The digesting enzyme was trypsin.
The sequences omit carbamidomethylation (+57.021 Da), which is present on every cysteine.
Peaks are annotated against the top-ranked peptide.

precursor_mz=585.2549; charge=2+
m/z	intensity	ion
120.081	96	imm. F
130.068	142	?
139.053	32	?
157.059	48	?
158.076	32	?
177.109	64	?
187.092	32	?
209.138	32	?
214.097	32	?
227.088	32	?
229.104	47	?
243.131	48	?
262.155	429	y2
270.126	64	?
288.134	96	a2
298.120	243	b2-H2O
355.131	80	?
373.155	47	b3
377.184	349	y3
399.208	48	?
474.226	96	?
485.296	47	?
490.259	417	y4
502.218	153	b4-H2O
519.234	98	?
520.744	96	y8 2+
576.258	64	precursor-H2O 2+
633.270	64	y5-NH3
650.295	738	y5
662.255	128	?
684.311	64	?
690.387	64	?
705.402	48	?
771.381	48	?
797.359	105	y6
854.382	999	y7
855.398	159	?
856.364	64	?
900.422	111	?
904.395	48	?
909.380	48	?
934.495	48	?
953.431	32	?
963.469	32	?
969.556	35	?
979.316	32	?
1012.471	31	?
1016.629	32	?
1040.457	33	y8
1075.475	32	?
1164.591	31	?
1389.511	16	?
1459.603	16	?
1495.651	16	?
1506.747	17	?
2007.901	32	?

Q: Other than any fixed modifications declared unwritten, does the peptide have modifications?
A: No.

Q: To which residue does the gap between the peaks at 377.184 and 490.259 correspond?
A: They sit 113.075 apart, and that matches leucine or isoleucine (L/I) (residue mass 113.084).

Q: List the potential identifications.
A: EWGFCLDSR
Confidence: 99%

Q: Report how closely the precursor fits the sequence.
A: Against the calculated m/z of 585.2558, the error is -1.6 ppm.

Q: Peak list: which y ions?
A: y2, y3, y4, y5, y6, y7 and y8.

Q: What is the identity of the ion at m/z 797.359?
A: Peak at m/z 797.359, assigned y6: the last 6 residues (FCLDSR), charge 1+.